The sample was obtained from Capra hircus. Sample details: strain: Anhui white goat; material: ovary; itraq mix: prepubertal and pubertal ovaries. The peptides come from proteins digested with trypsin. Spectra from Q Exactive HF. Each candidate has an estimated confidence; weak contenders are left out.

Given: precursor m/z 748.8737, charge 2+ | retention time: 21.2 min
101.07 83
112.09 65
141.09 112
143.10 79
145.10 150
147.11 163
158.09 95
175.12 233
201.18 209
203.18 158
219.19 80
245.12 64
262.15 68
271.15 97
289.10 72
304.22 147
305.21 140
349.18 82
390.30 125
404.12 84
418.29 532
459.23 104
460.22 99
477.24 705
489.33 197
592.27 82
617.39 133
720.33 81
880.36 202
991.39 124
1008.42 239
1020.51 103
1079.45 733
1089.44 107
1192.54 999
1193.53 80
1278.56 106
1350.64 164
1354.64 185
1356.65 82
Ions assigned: y1 +R (175.12), y2 +S (262.15), y3 +S (349.18), y4 +Q (477.24), y5 +D (592.27), y6 +Q (720.33), y7 +C(+57.02) (880.36), y8 +Q (1008.42), y9 +A (1079.45), b1 +(+304.21)-L (418.29), b2 +A (489.33), b3 +Q (617.39), b6 +C(+57.02)QD (1020.51), y1-NH3 (158.09), y2-NH3 (245.12), y4-H2O (459.23), y4-NH3 (460.22), y8-NH3 (991.39), internal QC(+57.02) (289.10), internal C(+57.02)QD (404.12), imm. Q (101.07), imm. R-NH3 (112.09)
ID: (+304.21)-LAQC(+57.02)QDQSSR (prob. 99%)
Calculated monoisotopic mass: 1495.7356 Da | Explained intensity: 57% | Cleavages seen: 9 of 9 | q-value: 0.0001 | Residues the ladder does not order: none